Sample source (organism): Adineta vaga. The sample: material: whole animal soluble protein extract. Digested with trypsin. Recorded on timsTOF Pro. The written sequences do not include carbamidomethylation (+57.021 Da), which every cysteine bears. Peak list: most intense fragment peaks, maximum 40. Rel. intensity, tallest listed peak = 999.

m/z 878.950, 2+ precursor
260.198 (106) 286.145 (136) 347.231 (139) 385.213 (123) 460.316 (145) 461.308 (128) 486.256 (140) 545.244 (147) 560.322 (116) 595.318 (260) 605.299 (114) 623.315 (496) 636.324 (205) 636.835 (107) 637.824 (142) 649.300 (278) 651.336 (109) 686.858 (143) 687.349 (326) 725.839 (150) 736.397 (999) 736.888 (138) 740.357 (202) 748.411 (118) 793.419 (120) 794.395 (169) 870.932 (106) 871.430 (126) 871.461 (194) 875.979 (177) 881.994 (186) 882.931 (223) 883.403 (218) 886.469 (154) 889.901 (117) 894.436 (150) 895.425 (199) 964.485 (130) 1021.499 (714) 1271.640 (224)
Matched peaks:
m/z 260.198: y2
m/z 347.231: y3
m/z 460.316: y4
m/z 964.485: y8
m/z 1021.499: y9
m/z 1271.640: y11
m/z 636.324: y11²⁺
m/z 686.858: y12²⁺
m/z 286.145: b3
m/z 385.213: b4
m/z 486.256: b5
m/z 623.315: b6
m/z 736.397: b7
m/z 793.419: b8
m/z 649.300: b12²⁺
m/z 605.299: b6-H2O
m/z 740.357: b14-H2O²⁺
Sequence: AVDVTHIGSQCELSLK
Confidence: 99%
PTMs: only the fixed ones
Formula: C74H125N21O26S
Calculated monoisotopic mass: 1755.8825 Da
Bonds covered: 9 of 15
Stretches of unproven order: A1-D3, S9-E12, L15-K16